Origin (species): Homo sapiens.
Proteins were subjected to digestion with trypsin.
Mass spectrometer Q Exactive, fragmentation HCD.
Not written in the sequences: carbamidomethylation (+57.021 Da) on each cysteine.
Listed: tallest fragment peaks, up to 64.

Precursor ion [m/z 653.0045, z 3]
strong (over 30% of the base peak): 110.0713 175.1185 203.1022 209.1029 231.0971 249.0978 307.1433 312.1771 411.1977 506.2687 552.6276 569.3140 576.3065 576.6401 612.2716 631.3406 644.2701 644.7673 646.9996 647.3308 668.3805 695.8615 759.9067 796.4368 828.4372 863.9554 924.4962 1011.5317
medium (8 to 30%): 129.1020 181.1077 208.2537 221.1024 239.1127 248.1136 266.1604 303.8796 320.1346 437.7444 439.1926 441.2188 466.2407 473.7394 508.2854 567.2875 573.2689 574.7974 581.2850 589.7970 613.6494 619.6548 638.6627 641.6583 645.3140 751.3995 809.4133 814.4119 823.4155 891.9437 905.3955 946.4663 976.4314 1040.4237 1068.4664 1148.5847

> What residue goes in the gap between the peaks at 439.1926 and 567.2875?
The gap amounts to 128.0949; the matching residue is lysine (K) at residue mass 128.0950.

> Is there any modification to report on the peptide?
No.

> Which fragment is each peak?
110.0713  H immonium
175.1185  y1
181.1077  int. AH-CO
203.1022  a2
209.1029  int. AH
231.0971  b2
266.1604  int. HK
312.1771  y2
411.1977  a4
439.1926  b4
441.2188  y3
466.2407  int. EAHK
473.7394  b8++
506.2687  y8++
508.2854  int. HKEI
552.6276  y13+++
567.2875  b5
569.3140  y4
574.7974  y9++
576.3065  y14+++
576.6401  y14+++ M+1
581.2850  b10++
631.3406  y10++
645.3140  b11++
646.9996  prec-H2O+++
647.3308  prec-NH3+++
668.3805  y5
695.8615  y11++
751.3995  y12-NH3++
759.9067  y12++
796.4368  y6
809.4133  b7
814.4119  b14-H2O++
823.4155  b14++
828.4372  y13++
863.9554  y14++
891.9437  b15++
924.4962  y7
946.4663  b8
1011.5317  y8
1148.5847  y9

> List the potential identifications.
TEAHKEIHSQQVKEHR (prob. 0.99)